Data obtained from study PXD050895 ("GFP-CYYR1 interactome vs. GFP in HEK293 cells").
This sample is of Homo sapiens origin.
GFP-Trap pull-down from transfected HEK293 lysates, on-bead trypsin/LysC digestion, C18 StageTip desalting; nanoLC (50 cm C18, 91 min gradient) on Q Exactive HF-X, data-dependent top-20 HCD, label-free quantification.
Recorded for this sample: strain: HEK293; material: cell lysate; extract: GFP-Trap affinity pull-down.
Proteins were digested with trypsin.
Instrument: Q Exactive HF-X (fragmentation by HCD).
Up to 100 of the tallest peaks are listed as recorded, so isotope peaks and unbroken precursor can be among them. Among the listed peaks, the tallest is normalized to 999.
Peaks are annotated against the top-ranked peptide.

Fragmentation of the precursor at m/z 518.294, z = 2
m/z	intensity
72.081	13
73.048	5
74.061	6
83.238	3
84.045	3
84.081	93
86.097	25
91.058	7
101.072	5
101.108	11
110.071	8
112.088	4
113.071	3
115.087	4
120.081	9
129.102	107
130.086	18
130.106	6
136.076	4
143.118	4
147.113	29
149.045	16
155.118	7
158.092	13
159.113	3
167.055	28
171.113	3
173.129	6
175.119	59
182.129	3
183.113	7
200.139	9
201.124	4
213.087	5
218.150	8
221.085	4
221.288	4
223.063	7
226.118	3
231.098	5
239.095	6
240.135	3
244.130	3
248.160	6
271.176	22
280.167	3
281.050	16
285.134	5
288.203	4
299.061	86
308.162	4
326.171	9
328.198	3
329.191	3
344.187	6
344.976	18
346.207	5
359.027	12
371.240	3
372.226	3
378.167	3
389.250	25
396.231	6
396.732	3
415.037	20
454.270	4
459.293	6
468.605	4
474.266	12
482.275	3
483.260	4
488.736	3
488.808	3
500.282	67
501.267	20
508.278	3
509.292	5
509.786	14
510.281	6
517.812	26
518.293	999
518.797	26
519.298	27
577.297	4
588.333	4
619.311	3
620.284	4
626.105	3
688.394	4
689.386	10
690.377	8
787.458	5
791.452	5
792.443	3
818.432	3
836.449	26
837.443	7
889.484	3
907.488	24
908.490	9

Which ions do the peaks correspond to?
518.29 [parent 2+], 129.10 [y1-H2O], 84.08 [imm K-NH3], 147.11 [y1], 519.30 [parent 2+ 13C2], 836.45 [y7], 518.80 [parent 2+ 13C], 86.10 [imm L/I], 907.49 [y8], 130.09 [y1-NH3], 509.79 [parent-NH3 2+], 101.11 [a1], 689.39 [y6], 120.08 [imm F], 200.14 [b2], 908.49 [y8 13C], 218.15 [y2], 690.38 [b6], 183.11 [b2-NH3], 74.06 [imm T], 459.29 [y4], 130.11 [y1-H2O 13C], 101.07 [imm Q], 509.29 [parent-H2O 2+], 346.21 [y3], 588.33 [y5], 201.12 [y2-NH3], 577.30 [b5], 84.05 [imm E-H2O], 182.13 [b2-H2O], 889.48 [b8], 378.17 [int FTE], 818.43 [b7], 328.20 [y3-H2O]

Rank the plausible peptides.
KAFTELQAK
Confidence: 99%
Runners-up: none in contention

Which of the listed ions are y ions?
y1, y2, y3, y4, y5, y6, y7 and y8.

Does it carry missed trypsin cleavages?
No cut occurred after K1, so the count is 1.

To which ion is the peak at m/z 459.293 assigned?
m/z 459.293 is identified as y4, representing the last 4 residues (LQAK), charge 1+.